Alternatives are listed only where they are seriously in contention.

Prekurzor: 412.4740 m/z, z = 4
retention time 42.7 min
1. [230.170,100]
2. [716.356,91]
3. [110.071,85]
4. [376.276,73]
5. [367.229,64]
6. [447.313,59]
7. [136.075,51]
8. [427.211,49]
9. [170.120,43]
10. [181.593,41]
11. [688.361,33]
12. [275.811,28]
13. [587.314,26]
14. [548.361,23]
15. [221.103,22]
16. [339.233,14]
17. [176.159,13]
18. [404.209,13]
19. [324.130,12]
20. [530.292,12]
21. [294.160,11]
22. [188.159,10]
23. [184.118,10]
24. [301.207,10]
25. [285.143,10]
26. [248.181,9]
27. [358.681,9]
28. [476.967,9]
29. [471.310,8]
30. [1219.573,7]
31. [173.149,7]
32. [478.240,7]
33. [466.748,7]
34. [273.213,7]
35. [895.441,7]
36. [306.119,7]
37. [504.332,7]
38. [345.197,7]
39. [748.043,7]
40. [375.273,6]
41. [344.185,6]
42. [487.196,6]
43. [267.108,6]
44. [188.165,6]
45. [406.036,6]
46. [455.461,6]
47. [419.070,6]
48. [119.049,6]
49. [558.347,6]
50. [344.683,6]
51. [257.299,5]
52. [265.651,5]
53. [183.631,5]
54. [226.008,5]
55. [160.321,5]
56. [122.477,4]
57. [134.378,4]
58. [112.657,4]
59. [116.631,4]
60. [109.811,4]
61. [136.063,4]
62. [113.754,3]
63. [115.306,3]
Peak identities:
376.276 y1+
447.313 y2+
548.361 y3+
367.229 b1+
184.118 b1++
530.292 b2+
265.651 b2++
587.314 b3+
294.160 b3++
716.356 b4+
358.681 b4++
427.211 b5++
285.143 b5+++
339.233 a1+
688.361 a4+
267.108 internal EH
306.119 internal GEH-H2O
324.130 internal GEH
487.196 internal YGEH
110.071 H immonium
136.075 Y immonium
230.170 intact tag
Peptide candidates:
1. [+229.1629]-HYGEHM[+15.9949]VTAK[+229.1629] - 0.99
Mods: a TMT 6/10/11-plex tag on the N-terminus, oxidation on M6 and a TMT 6/10/11-plex tag on K10; Mass error: +1.0 ppm; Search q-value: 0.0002

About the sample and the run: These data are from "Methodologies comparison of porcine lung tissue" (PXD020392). The sample derives from Sus scrofa domesticus. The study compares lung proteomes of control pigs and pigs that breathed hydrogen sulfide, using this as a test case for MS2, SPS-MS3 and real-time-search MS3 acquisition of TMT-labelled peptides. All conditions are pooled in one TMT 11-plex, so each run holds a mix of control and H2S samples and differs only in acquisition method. Experimental condition: material: lung tissue; tmt mix: control and hydrogen sulfide inhalation lung samples; fraction: fraction 4. Proteolysis was carried out with trypsin. Acquisition details: instrument Orbitrap Fusion Lumos, fragmentation HCD.